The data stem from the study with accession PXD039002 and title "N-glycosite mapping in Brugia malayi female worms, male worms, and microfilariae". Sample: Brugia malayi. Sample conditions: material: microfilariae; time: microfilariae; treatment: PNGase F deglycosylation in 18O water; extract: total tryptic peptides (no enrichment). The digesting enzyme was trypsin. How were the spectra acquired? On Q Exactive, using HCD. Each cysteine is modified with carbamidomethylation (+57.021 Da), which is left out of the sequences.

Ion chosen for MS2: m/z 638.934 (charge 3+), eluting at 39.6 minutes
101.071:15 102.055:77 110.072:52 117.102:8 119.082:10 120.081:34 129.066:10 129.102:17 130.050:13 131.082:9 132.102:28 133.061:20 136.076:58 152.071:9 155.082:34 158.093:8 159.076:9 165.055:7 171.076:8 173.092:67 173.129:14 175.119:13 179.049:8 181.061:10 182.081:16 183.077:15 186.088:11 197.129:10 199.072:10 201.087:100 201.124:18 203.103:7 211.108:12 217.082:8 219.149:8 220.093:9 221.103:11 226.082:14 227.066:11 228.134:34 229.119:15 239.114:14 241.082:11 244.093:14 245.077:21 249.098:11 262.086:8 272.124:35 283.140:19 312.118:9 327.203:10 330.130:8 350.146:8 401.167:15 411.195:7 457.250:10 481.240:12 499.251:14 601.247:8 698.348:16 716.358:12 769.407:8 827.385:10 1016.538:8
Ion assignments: 132.102 -> y1, 499.251 -> y4, 698.348 -> y6, 827.385 -> y7, 201.087 -> b2, 272.124 -> b3, 401.167 -> b4, 601.247 -> b6, 481.240 -> y4-H2O, 183.077 -> b2-H2O, 173.092 -> a2, 312.118 -> EAE-H2O internal, 330.130 -> EAE internal, 101.071 -> imm(Q), 102.055 -> imm(E), 110.072 -> imm(H)
Best candidate: AEAEAENEDEEAQHTEL (confidence 99%)
Chemical formula: C76H115N21O37
Monoisotopic mass: 1913.7763 Da
Share of listed intensity explained: 42%
Backbone bonds with an ion: 8 of 16
Protein: Protein disulfide-isomerase (pdi, A0A1S0S010)
Measured neutral mass: 1913.780 Da
Residues whose order the peaks leave open: A1-E2, A5-E6, N7-E10, A12-Q13, H14-E16